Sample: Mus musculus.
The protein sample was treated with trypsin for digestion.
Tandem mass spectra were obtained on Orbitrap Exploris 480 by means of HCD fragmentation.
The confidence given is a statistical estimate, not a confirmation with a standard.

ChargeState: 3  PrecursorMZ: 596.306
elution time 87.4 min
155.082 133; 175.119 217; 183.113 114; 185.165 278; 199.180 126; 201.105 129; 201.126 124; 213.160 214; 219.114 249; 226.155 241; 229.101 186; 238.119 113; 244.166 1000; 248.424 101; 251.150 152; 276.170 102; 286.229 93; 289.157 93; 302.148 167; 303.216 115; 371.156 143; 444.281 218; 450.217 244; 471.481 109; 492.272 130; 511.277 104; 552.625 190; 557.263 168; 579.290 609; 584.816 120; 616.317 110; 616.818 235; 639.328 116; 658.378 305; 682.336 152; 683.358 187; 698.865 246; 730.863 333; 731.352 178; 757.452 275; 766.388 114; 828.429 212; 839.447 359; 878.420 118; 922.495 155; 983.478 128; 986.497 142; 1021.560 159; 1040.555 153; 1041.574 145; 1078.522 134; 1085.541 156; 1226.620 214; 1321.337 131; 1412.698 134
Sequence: MPGFKGEGPEVDVSLPK [very strong, 99%]
Formula: C80H127N19O25S
Theoretical neutral mass: 1785.8971 Da
Explained intensity: 32%
Bonds covered: 9 of 16
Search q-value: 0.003
Organism: Mus musculus
Stretches of unproven order: G3-K5, G6-E7, P9-E10, D12-V13, S14-L15, P16-K17
Peak identities:
ion	m/z
a(2)	201.105
y(2)-H2O	226.155
b(2)	229.101
y(2)	244.166
int(PGF)	302.148
y(4)	444.281
y(9)^2	492.272
y(16)^3	552.625
y(6)	658.378
y(7)	757.452
y(16)^2	828.429
y(10)	1040.555
y(12)	1226.620